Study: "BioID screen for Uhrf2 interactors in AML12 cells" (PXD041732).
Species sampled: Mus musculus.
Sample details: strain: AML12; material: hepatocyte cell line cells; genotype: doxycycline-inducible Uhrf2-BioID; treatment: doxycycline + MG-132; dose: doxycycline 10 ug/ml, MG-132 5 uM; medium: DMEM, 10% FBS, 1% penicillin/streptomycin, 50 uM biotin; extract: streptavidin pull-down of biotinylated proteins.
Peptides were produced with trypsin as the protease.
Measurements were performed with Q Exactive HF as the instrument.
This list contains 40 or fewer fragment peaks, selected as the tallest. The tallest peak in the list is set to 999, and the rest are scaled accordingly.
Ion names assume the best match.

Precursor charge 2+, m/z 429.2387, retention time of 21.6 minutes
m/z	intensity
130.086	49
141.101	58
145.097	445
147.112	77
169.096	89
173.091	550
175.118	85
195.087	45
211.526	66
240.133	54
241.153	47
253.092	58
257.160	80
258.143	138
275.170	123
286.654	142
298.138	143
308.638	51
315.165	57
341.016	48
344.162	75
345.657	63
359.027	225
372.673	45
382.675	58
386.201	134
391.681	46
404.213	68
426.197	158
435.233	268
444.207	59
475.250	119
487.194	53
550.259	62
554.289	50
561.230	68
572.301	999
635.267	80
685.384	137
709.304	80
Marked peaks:
m/z 130.086: y1-NH3
m/z 141.101: internal PA-CO
m/z 145.097: a2
m/z 147.112: y1
m/z 169.096: internal PA
m/z 173.091: b2
m/z 257.160: y2-H2O
m/z 258.143: y2-NH3
m/z 275.170: y2
m/z 286.654: y5^2
m/z 298.138: internal PAE
m/z 386.201: y3-H2O
m/z 404.213: y3
m/z 426.197: internal PAEQ
m/z 475.250: y4
m/z 554.289: y5-H2O
m/z 572.301: y5
m/z 685.384: y6
Candidate peptides:
- TAIPAEQK | 99%
Monoisotopic mass: 856.4654 Da; Share of listed intensity explained: 68%; Bond coverage: 6 of 7; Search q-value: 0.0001; Protein match: Protein NPAT (Npat, Q8BMA5)